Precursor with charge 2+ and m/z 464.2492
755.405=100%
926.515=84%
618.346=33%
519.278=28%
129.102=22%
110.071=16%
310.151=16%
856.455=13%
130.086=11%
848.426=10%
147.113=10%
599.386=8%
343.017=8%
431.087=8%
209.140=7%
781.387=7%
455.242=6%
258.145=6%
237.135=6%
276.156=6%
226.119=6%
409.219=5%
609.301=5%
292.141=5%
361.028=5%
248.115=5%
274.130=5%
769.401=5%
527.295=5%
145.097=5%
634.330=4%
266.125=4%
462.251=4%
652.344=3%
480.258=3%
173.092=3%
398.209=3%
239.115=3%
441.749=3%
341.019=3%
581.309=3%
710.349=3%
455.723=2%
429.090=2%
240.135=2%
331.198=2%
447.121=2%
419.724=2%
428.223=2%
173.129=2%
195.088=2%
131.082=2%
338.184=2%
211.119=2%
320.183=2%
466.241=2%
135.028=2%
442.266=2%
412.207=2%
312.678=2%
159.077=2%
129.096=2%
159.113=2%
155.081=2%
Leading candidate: ATHVGSVEK (prob. 99%)
Mods: none
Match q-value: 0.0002
Source protein: Kinetochore protein NDC80 homolog (NDC80, O14777)
Location: 590-598
Taxon: Homo sapiens
Residues the ladder does not order: S6-V7
Fragment assignments: {"110.071": "H immonium", "129.102": "y1-H2O", "130.086": "y1-NH3", "145.097": "a2", "147.113": "y1", "155.081": "b2-H2O", "173.092": "b2", "209.140": "internal-HV-CO", "211.119": "internal-TH-CO", "237.135": "internal-HV", "239.115": "internal-TH", "258.145": "y2-H2O", "276.156": "y2", "292.141": "b3-H2O", "310.151": "b3", "338.184": "internal-THV", "409.219": "b4", "419.724": "y8-H2O 2+", "455.242": "parent-H2O 2+", "466.241": "b5", "519.278": "y5", "618.346": "y6", "634.330": "b7-H2O", "652.344": "b7", "755.405": "y7", "781.387": "b8", "856.455": "y8"}

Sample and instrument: Material from Homo sapiens was analysed. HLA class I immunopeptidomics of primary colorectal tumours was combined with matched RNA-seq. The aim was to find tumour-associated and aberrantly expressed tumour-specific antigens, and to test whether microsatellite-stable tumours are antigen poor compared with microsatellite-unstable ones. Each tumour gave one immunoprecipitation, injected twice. Sample conditions: material: primary tumor tissue (colon); clinical group: colorectal adenocarcinoma; extract: HLA class I peptides (W6/32 immunoprecipitation). The experiment did not involve protease digestion of the sample. Spectra were acquired on Orbitrap Ascend.